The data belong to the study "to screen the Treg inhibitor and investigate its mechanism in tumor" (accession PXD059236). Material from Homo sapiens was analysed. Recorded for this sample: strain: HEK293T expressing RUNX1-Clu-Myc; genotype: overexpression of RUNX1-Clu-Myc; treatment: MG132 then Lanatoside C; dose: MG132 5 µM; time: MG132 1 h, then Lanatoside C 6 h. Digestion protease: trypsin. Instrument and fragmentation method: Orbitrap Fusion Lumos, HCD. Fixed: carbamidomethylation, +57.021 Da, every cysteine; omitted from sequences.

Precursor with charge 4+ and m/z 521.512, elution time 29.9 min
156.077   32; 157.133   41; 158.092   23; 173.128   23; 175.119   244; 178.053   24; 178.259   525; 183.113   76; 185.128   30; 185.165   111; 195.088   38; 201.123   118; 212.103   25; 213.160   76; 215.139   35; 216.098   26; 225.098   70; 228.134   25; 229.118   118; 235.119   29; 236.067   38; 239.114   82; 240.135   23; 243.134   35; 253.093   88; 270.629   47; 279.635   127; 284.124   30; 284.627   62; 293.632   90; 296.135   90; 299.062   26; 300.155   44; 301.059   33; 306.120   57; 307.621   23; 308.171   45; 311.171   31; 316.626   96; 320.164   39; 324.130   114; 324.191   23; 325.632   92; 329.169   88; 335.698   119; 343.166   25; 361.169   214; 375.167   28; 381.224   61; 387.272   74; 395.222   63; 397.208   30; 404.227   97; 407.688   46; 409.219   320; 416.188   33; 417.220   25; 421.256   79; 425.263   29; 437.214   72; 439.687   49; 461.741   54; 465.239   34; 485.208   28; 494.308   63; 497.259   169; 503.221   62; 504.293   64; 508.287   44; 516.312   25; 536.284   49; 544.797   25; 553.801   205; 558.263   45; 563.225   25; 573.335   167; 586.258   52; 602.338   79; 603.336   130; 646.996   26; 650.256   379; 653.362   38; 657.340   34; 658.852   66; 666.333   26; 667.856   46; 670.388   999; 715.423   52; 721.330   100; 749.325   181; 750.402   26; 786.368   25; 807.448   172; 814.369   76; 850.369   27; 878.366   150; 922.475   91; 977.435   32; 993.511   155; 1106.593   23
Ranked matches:
1) SGDRSM(+15.99)VEVLADHPGELVR, probability 99%
Mods: oxidation on M6; Elemental formula: C86H143N27O31S; Share of listed intensity explained: 64%; Cleavages seen: 15 of 18; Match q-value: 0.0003; From protein: Runt-related transcription factor 1 (RUNX1, Q01196); Location: 46-64; Neutral mass: 2082.019 Da; Residues the ladder does not order: S1-G2, D3-R4, L17-V18
Marked peaks: 157.133 [internal LA-CO], 158.092 [y1-NH3], 175.119 [y1], 185.128 [internal LA], 185.165 [internal VL-CO], 201.123 [internal VE-CO], 213.160 [internal VL], 215.139 [internal EL-CO], 225.098 [internal DH-CO], 229.118 [internal VE], 235.119 [internal HP], 243.134 [internal EL], 253.093 [internal DH], 284.124 [internal PGE], 300.155 [internal LAD], 316.626 [b6-H2O²⁺], 324.130 [internal ADH], 325.632 [b6²⁺], 335.698 [y6²⁺], 375.167 [b7²⁺], 387.272 [y3], 395.222 [y7-H2O²⁺], 397.208 [internal PGEL], 404.227 [y7²⁺], 416.188 [b4], 437.214 [internal LADH], 439.687 [b8²⁺], 461.741 [y8²⁺], 485.208 [b5-H2O], 497.259 [y9²⁺], 503.221 [b5], 516.312 [y4], 544.797 [y10-H2O²⁺], 553.801 [y10²⁺], 573.335 [y5], 586.258 [b6-CH4SO], 603.336 [y11²⁺], 646.996 [y17³⁺], 650.256 [b6], 653.362 [y6-NH3], 658.852 [y12-H2O²⁺], 667.856 [y12²⁺], 670.388 [y6], 721.330 [a7], 749.325 [b7], 807.448 [y7], 814.369 [b8-CH4SO], 850.369 [a8], 878.366 [b8], 922.475 [y8], 977.435 [b9], 993.511 [y9], 1106.593 [y10]